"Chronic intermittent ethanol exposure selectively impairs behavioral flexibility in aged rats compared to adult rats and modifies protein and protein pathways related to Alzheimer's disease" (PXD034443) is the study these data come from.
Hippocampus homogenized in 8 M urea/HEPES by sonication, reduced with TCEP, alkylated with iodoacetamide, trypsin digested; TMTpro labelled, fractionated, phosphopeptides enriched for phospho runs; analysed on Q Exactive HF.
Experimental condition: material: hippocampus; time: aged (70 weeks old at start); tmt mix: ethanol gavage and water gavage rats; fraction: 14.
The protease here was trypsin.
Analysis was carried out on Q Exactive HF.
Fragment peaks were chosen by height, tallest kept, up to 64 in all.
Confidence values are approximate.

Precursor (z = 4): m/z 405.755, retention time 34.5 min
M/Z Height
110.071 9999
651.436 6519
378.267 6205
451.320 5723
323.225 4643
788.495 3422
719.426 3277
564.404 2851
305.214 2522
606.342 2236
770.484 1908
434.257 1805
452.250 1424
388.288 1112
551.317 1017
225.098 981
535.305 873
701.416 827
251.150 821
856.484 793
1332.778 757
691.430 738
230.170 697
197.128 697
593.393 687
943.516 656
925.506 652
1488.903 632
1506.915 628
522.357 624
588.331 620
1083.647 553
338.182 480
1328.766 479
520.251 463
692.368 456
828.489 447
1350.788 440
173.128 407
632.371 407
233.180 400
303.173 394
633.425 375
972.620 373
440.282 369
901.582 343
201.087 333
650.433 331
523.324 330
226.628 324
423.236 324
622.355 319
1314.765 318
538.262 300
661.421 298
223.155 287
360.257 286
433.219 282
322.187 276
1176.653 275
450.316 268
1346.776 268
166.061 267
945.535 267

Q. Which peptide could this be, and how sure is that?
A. [TMTpro]-ITEALHSIK[TMTpro] [0.99]

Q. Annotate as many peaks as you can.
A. 110.071 Imm-H; 651.436 y3; 451.320 y1; 788.495 y4; 719.426 b4; 564.404 y2; 305.214 whole tag; 770.484 y4-H2O; 225.098 HS internal; 701.416 b4-H2O; 251.150 LH internal; 691.430 a4; 1083.647 y7-H2O; 338.182 LHS internal; 633.425 y3-H2O; 972.620 y6; 901.582 y5; 201.087 EA internal; 223.155 LH-CO internal; 322.187 ALH internal

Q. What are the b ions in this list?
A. b4.

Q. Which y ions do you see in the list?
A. y1, y2, y3, y4, y5 and y6.